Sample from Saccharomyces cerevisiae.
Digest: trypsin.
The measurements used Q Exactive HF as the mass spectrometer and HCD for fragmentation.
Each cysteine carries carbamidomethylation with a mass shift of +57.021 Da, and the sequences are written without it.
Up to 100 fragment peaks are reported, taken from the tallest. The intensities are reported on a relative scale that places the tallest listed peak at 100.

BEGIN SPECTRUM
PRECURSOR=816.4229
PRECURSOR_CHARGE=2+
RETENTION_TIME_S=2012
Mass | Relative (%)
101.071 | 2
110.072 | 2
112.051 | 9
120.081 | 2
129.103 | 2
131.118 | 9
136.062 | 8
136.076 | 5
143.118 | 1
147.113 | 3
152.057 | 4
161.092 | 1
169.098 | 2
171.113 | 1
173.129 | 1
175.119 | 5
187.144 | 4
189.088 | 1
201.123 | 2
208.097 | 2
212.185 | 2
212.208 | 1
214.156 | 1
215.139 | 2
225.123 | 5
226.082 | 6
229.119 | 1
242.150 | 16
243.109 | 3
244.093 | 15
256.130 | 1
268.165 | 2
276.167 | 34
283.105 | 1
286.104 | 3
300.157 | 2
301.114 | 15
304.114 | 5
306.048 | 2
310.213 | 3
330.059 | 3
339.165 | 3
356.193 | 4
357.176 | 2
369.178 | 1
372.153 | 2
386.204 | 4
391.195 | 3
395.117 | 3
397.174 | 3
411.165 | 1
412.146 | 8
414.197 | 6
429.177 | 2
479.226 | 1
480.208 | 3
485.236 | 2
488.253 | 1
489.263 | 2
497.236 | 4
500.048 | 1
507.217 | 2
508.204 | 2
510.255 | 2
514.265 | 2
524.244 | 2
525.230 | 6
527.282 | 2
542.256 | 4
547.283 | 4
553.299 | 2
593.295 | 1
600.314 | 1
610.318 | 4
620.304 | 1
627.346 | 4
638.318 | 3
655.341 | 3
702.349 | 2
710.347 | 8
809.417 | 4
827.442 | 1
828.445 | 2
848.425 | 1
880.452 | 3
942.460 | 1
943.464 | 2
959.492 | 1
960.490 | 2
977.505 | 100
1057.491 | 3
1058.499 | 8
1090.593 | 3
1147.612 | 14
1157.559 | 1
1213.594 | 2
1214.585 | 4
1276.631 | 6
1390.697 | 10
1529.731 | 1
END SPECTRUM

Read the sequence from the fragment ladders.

Precursor: m/z 816.4229; charge: 2+; neutral mass: 1630.831 Da.

y series, read from the C-terminus, beginning at water plus a proton (19.018):
y1 175.119: +156.101 = R
y2 276.167: +101.048 = T
y3 391.195: +115.028 = D
y ion 547.283: +156.088 = a gap that fits R, or G + V (order open)
y ion 710.347: +163.064 = Y
y ion 809.417: +99.070 = V
y ion 880.452: +71.035 = A
y ion 977.505: +97.053 = P
y ion 1090.593: +113.088 = L/I
y ion 1147.612: +57.019 = G
y ion 1390.697: +243.085 = a gap that fits D + Q, or E + N, or G + W (order open)
Intact peptide (MH+) less the final y ion: 241.14 = a gap that fits L/I + Q (order open)

b series from the N-terminal end, starting value H+ (1.007):
b2 242.150: +241.143 = a gap that fits L/I + Q (order open)
b3 356.193: +114.043 = N
b4 485.236: +129.043 = E
b5 542.256: +57.020 = G
b6 655.341: +113.085 = L/I

From these steps alone: <241.143>NEGLPAVY<156.088>DTR. L stands for leucine or isoleucine, which have the same mass.

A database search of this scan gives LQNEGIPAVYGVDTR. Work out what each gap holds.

241.143 = LQ (calculated 241.143)
156.088 = GV (calculated 156.090)
The peptide's calculated mass is 1630.831 Da.

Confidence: 99%
Peaks accounted for: 101.071 Q immonium, 136.076 Y immonium, 143.118 internal GI-CO, 169.098 internal PA, 171.113 internal GI, 175.119 y1, 214.156 a2, 225.123 b2-NH3, 226.082 internal NE-H2O, 242.150 b2, 243.109 internal QN, 244.093 internal NE, 268.165 internal GIP, 276.167 y2, 283.105 internal NEG-H2O, 300.157 internal EGI, 301.114 internal NEG, 339.165 b3-NH3, 356.193 b3, 372.153 internal QNE, 391.195 y3, 414.197 internal NEGI, 485.236 b4, 488.253 internal PAVYG, 514.265 a5, 524.244 b5-H2O, 525.230 b5-NH3, 542.256 b5, 547.283 y5, 627.346 a6, 638.318 b6-NH3, 655.341 b6, 710.347 y6, 809.417 y7, 880.452 y8, 959.492 y9-H2O, 977.505 y9, 1090.593 y10, 1147.612 y11, 1390.697 y13